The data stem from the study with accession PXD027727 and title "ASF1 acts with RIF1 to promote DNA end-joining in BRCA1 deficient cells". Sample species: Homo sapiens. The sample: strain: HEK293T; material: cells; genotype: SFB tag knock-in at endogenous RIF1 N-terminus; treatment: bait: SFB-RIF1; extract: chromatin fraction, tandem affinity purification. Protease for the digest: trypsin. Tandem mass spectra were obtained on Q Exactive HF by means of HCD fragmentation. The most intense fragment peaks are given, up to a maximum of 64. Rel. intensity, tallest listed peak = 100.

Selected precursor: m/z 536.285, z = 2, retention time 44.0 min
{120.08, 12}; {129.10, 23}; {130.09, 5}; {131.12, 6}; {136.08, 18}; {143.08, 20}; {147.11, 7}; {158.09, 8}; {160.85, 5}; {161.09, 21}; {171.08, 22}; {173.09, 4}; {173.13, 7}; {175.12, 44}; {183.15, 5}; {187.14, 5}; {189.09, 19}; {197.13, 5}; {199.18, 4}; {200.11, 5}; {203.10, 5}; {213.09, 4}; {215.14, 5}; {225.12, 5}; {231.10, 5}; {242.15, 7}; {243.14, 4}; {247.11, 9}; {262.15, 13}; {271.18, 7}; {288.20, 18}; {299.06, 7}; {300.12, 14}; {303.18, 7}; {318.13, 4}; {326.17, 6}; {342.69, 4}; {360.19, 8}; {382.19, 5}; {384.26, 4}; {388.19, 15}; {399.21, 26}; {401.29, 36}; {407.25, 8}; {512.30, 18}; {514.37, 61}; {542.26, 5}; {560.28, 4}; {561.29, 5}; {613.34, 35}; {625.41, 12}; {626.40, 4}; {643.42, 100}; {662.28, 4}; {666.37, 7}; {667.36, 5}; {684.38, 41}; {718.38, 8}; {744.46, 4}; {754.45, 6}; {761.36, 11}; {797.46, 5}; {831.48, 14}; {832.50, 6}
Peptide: [Gln->pyro-Glu]-QYIATIHSR
Certainty: 99%
Formula: C48H74N14O14
Calculated mass: 1070.5509 Da
Intensity explained: 33%
Bond coverage: 7 of 8
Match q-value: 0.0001
Taxon: Homo sapiens
Measured neutral mass: 1070.555 Da
Ion assignments: 136.08 = imm Y | 158.09 = y1-NH3 | 175.12 = y1 | 247.11 = a2 | 262.15 = y2 | 342.69 = y6^2 | 360.19 = a3 | 382.19 = y3-NH3 | 388.19 = b3 | 399.21 = y3 | 512.30 = y4 | 542.26 = b5-H2O | 560.28 = b5 | 613.34 = y5 | 666.37 = y6-H2O | 667.36 = y6-NH3 | 684.38 = y6 | 797.46 = y7